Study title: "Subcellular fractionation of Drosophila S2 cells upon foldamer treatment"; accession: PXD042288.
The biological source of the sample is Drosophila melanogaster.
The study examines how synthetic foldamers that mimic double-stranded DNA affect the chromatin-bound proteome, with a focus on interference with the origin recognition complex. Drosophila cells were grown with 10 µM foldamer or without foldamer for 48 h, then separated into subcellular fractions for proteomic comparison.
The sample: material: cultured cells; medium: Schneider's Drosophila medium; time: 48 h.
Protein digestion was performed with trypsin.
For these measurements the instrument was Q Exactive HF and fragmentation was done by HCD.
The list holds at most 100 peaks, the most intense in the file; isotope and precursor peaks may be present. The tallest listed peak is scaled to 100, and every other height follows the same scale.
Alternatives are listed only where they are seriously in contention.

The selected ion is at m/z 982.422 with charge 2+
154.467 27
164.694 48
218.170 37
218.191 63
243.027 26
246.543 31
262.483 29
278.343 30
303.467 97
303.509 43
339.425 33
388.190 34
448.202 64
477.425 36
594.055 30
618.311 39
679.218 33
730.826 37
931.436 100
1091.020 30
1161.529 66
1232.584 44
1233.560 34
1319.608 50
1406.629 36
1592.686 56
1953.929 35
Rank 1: ENGAADSSATEPTDAVDGEK, 0.90
Mods: none
Calculated monoisotopic mass: 1962.8290 Da
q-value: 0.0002
Measured neutral mass: 1962.829 Da
Order not fixed by the main ion series: E1-A4, A5-D6, T10-E11, P12-D14, A15-V16, D17-K20
Assigned peaks: 448.20 -> y4+, 618.31 -> y6+, 931.44 -> y9+, 1161.53 -> y11+, 1232.58 -> y12+, 1319.61 -> y13+, 1406.63 -> y14+, 1592.69 -> y16+